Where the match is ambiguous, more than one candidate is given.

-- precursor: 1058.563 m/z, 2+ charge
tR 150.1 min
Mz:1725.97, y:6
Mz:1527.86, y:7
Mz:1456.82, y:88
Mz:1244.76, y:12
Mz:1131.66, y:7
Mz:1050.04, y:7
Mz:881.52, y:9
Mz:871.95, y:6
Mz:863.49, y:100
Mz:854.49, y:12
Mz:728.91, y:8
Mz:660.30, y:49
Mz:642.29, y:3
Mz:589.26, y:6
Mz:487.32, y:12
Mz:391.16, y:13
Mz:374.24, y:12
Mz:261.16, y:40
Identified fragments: 261.16 y2, 374.24 y3, 391.16 b4, 487.32 y4, 589.26 b6, 642.29 b7-H2O, 660.30 b7, 728.91 y13++, 854.49 y16-H2O++, 863.49 y16++, 871.95 b17++, 881.52 y8, 1050.04 precursor-NH3++, 1131.66 y10, 1244.76 y11, 1456.82 y13, 1527.86 y14, 1725.97 y16
Call: AGFDPTAPDLHLGHTVLINK - good, 90%
Elemental formula: C96H150N26O28; Calculated mass: 2115.1113 Da; Bonds covered: 9 of 19; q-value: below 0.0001; Observed mass: 2115.111 Da; Order not fixed by the main ion series: A1-D4, P5-T6, P8-D9, H11-L12, G13-V16, N19-K20

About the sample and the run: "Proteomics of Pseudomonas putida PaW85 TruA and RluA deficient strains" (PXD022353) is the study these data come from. Sample species: Pseudomonas putida KT2440. Enzyme used for proteolysis: trypsin. Mass spectrometer: LTQ Orbitrap XL.